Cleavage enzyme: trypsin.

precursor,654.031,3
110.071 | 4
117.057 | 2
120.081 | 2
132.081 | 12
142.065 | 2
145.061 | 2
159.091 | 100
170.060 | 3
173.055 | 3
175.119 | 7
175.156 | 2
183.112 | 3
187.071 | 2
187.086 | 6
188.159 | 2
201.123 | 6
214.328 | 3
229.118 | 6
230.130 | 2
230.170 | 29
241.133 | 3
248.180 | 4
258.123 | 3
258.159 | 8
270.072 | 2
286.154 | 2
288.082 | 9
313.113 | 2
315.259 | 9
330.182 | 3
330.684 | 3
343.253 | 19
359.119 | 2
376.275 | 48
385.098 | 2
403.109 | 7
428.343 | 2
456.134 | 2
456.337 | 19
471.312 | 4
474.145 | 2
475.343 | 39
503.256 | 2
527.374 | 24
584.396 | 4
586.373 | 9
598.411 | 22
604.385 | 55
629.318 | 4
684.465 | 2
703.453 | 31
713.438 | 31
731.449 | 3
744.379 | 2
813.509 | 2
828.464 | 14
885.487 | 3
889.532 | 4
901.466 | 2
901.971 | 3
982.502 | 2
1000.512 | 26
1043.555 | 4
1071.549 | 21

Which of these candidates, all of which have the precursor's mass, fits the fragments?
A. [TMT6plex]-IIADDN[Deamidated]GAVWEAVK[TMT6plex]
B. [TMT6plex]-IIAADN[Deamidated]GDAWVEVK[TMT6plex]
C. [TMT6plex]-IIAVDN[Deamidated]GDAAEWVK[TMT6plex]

B; [TMT6plex]-IIAADN[Deamidated]GDAWVEVK[TMT6plex]. Matched b and y ion counts: 6 for A, 14 for B and 5 for C.

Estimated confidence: 99%
Assigned peaks:
mz,ion
145.061,int. N[Deamidated]G-CO
159.091,W immonium
173.055,int. N[Deamidated]G
187.071,int. AD
201.123,int. VE-CO
229.118,int. VE
230.130,int. AW-CO
230.170,whole tag
258.123,int. AW
258.159,int. WV-CO
286.154,int. WV
288.082,int. DN[Deamidated]G
315.259,a1
343.253,b1
359.119,int. ADN[Deamidated]G
376.275,y1
403.109,int. DN[Deamidated]GD
428.343,a2
456.337,b2
475.343,y2
527.374,b3
586.373,y3-H2O
598.411,b4
604.385,y3
703.453,y4
713.438,b5
828.464,b6
885.487,b7
889.532,y5
982.502,b8-H2O
1000.512,b8
1043.555,a9
1071.549,b9